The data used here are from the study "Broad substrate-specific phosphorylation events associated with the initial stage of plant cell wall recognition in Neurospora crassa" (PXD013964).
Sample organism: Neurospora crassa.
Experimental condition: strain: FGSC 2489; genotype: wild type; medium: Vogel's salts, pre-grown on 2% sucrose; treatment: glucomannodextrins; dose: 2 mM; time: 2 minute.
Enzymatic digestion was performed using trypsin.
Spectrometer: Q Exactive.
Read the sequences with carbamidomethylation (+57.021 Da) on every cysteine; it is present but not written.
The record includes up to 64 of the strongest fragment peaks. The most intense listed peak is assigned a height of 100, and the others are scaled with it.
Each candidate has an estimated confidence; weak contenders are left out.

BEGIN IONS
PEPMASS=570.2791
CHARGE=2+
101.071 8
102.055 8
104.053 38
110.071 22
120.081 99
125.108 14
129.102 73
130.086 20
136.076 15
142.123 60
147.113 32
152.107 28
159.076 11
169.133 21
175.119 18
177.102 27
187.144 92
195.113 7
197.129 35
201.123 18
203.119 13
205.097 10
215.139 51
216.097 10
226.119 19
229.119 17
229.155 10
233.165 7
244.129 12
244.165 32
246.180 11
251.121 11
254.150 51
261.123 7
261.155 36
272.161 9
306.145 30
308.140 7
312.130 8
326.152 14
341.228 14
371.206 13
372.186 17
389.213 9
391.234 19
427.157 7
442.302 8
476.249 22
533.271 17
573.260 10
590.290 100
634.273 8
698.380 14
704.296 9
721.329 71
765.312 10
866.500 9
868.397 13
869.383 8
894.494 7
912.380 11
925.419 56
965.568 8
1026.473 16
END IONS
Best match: LTGFMGGSQNK [0.99]
Modifications: none; Formula: C48H78N14O16S; Monoisotopic mass: 1138.5441 Da; Cleavages seen: 10 of 10; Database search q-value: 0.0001; Measured neutral mass: 1138.544 Da; Stretches of unproven order: none
Peaks accounted for: {"y1": 147.113, "y2": 261.155, "y3": 389.213, "y4": 476.249, "y5": 533.271, "y6": 590.290, "y7": 721.329, "y8": 868.397, "y9": 925.419, "y10": 1026.473, "b2": 215.139, "b3": 272.161, "y1-H2O": 129.102, "y1-NH3": 130.086, "y2-NH3": 244.129, "y3-H2O": 371.206, "y3-NH3": 372.186, "y6-NH3": 573.260, "y7-NH3": 704.296, "b2-H2O": 197.129, "b3-H2O": 254.150, "a2": 187.144, "a3": 244.165, "internal TG": 159.076, "internal GF-CO": 177.102, "internal GF": 205.097, "internal SQ": 216.097, "internal TGF": 306.145, "immonium Q": 101.071, "immonium M": 104.053, "immonium F": 120.081}